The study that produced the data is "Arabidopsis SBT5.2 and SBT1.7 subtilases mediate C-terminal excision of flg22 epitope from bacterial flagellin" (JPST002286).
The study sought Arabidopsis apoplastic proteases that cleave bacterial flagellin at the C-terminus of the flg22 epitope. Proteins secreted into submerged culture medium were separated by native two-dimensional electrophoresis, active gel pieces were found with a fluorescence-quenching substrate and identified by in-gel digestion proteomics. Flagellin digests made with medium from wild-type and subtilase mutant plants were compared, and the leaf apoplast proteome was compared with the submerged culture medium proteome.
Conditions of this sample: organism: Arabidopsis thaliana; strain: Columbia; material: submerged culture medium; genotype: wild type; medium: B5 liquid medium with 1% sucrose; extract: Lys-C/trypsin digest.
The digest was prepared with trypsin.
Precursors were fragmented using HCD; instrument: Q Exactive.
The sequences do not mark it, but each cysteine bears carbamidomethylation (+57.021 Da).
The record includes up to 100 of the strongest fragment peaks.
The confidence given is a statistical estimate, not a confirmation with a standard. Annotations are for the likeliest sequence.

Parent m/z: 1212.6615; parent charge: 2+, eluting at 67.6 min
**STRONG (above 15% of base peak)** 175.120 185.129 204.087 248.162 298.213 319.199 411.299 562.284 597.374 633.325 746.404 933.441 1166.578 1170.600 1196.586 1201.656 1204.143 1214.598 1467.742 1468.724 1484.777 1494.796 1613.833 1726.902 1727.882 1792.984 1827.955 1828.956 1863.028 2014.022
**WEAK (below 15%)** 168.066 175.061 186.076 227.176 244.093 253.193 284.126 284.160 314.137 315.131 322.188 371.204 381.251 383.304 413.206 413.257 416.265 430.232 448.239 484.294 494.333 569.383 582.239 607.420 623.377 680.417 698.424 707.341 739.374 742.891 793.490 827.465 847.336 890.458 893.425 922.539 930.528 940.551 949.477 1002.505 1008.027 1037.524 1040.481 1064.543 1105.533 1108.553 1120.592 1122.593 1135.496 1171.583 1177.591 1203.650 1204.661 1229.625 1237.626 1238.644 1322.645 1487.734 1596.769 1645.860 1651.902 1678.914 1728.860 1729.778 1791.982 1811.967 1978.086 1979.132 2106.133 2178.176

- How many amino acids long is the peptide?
  Number of residues: 22.

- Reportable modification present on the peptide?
  None to report.

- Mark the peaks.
  y2+ +TK 248.162
y3+ +A 319.199
y4+ +E 448.239
y5+ +N 562.284
y6+ +A 633.325
y7+ +L 746.404
y9+ +AL 930.528
y11+ +RD 1201.656
y14+ +PGE 1484.777
y14++ 742.891
y15+ +E 1613.833
y16+ +L 1726.902
y17+ +T 1827.955
y18+ +W 2014.022
y20++ +LL 1120.592
b2+ +AI 185.129
b3+ +L 298.213
b4+ +L 411.299
b5+ +W 597.374
b6+ +T 698.424
b8+ +LE 940.551
b13+ 1494.796
b15+ +AL 1678.914
b16+ +L 1791.982
b17+ +A 1863.028
b19+ +NE 2106.133
y4-H2O+ 430.232
y14-NH3+ 1467.742
y15-NH3+ 1596.769
b6-H2O+ 680.417
b7-H2O+ 793.490
b8-H2O+ 922.539
a4+ 383.304
a5+ 569.383
p-H2O++ 1203.650
p-NH3++ 1204.143
internal-IL 227.176
internal-NE 244.093
internal-EPG 284.126
internal-ANE 315.131
internal-LLW 413.257
y17+ M+1 1828.956

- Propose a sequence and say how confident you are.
  1. AILLWTLEPGERDALLANEATK, very high

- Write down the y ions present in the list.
  y2, y3, y4, y5, y6, y7, y9, y11, y14, y15, y16, y17, y18 and y20.

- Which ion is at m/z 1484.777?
  For m/z 1484.777, the assignment is y14+: the last 14 residues (PGERDALLANEATK), charge 1+.